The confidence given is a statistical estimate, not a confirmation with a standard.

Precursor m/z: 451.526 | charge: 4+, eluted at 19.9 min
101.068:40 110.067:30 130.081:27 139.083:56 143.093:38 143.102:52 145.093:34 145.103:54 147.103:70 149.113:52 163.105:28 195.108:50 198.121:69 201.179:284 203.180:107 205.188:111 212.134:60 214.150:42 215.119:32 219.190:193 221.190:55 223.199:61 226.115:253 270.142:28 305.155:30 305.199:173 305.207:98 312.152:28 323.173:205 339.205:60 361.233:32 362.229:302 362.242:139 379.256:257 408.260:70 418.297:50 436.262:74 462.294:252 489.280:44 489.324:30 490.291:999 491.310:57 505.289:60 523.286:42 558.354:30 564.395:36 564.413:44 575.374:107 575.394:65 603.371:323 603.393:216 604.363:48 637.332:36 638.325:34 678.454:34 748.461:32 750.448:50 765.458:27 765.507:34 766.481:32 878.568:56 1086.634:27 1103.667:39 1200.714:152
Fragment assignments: 564.395 (y2); 678.454 (y3); 765.458 (y4); 878.568 (y5); 1103.667 (y7); 1200.714 (y8); 362.229 (b1); 490.291 (b2); 603.371 (b3); 748.461 (y4-NH3); 1086.634 (y7-NH3); 462.294 (a2); 575.374 (a3); 523.286 (PPQIS internal)
Possible sequences:
  (+304.21)-GQIPPQISNLK(+304.21) | 99%
Molecular formula: C67[13C]14H139N21[15N]2O22
Calculated monoisotopic mass: 1802.0875 Da
Bonds covered: 8 of 10
Order not fixed by the main ion series: P5-Q6, L10-K11

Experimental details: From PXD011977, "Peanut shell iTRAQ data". Species sampled: Arachis hypogaea. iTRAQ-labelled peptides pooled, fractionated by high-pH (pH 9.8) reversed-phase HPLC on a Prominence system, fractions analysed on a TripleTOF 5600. Recorded for this sample: run type: fraction series; material: shell; extract: high-pH reversed-phase peptide fraction; itraq channels: mixed treatment conditions. Protein cleavage by trypsin. Instrument used: TripleTOF 5600.